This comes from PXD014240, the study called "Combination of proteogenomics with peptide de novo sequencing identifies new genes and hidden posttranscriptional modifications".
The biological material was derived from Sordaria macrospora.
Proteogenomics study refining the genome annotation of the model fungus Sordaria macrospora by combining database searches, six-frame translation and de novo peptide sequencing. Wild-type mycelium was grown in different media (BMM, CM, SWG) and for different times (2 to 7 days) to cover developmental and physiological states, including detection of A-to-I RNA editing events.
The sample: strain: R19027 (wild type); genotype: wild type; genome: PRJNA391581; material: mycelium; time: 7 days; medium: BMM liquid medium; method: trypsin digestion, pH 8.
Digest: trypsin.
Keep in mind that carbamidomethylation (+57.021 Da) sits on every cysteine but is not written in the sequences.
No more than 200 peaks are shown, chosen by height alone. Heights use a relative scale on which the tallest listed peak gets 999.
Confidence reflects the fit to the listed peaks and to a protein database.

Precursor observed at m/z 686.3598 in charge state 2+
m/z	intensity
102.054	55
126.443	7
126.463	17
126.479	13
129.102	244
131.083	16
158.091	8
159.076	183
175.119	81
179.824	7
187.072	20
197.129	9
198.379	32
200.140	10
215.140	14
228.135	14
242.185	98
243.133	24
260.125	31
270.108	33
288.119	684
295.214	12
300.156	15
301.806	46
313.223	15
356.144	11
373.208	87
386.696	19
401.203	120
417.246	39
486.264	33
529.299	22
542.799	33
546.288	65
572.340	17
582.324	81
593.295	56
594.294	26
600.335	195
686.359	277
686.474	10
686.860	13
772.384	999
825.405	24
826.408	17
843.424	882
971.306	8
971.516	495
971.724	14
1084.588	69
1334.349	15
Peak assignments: 175.119 [y1 +R] | 417.246 [y3 +IE] | 546.288 [y4 +E] | 772.384 [y6 +PE] | 386.696 [y6++] | 843.424 [y7 +A] | 971.516 [y8 +K] | 486.264 [y8++] | 542.799 [y9++ +I] | 159.076 [b2 +TG] | 288.119 [b3 +E] | 401.203 [b4 +I] | 529.299 [b5 +K] | 600.335 [b6 +A] | 158.091 [y1-NH3] | 825.405 [y7-H2O] | 270.108 [b3-H2O] | 582.324 [b6-H2O] | 131.083 [a2] | 260.125 [a3] | 373.208 [a4] | 572.340 [a6] | 686.359 [p++] | 187.072 [int. GE] | 200.140 [int. KA] | 215.140 [int. EI-CO] | 242.185 [int. IK] | 243.133 [int. EI] | 300.156 [int. GEI] | 313.223 [int. IKA] | 356.144 [int. PEE] | 102.054 [immonium E] | 686.860 [p++ isotope] | 826.408 [y7-H2O isotope]
Candidate: TGEIKAPEEIER, 99%
Modifications: none | Precursor error: +0.6 ppm | Share of listed intensity explained: 89% | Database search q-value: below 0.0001